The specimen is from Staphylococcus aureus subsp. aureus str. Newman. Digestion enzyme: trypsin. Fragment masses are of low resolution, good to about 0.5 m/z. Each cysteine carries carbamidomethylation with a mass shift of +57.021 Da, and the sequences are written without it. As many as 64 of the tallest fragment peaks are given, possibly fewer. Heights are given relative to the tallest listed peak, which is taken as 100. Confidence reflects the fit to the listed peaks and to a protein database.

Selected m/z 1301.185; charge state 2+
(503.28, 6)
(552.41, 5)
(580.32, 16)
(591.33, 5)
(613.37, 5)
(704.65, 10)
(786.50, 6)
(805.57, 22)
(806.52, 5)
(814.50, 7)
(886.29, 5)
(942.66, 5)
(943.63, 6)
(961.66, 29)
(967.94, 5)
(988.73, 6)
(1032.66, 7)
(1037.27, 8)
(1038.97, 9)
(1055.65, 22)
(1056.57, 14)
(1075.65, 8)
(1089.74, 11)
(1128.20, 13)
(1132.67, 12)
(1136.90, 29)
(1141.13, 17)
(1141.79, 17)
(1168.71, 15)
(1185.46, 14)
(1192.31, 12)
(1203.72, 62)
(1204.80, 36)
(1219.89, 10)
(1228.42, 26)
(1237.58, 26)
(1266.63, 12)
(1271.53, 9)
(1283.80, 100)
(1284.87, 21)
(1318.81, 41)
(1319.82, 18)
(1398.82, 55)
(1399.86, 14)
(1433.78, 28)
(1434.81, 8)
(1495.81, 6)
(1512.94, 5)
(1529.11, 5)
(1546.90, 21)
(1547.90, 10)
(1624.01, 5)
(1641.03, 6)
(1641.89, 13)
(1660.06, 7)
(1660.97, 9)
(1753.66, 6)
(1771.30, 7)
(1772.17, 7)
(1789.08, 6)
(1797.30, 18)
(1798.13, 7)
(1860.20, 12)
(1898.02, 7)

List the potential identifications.
SNKHIYAQIIDDNKGVTLAQASSK
Certainty: 0.99

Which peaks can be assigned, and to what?
y5-NH3 = 503.28, a5 = 552.41, b5 = 580.32, y6 = 591.33, y7 = 704.65, a7 = 786.50, y8 = 805.57, y8 isotope = 806.52, b7 = 814.50, b8 = 942.66, y10-H2O = 943.63, y10 = 961.66, b9 = 1055.65, b9 isotope = 1056.57, y11 = 1089.74, y21^2+ = 1136.90, b10 = 1168.71, y12 = 1203.72, y12 isotope = 1204.80, b23^2+ = 1228.42, b11-NH3 = 1266.63, b11 = 1283.80, b11 isotope = 1284.87, y13 = 1318.81, y13 isotope = 1319.82, b12 = 1398.82, b12 isotope = 1399.86, y14 = 1433.78, y14 isotope = 1434.81, b13-NH3 = 1495.81, b13 = 1512.94, y15 = 1546.90, y15 isotope = 1547.90, b14-NH3 = 1624.01, b14 = 1641.03, y16-H2O = 1641.89, y16 = 1660.06, b17 = 1898.02

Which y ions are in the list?
y6, y7, y8, y10, y11, y12, y13, y14, y15, y16 and y21.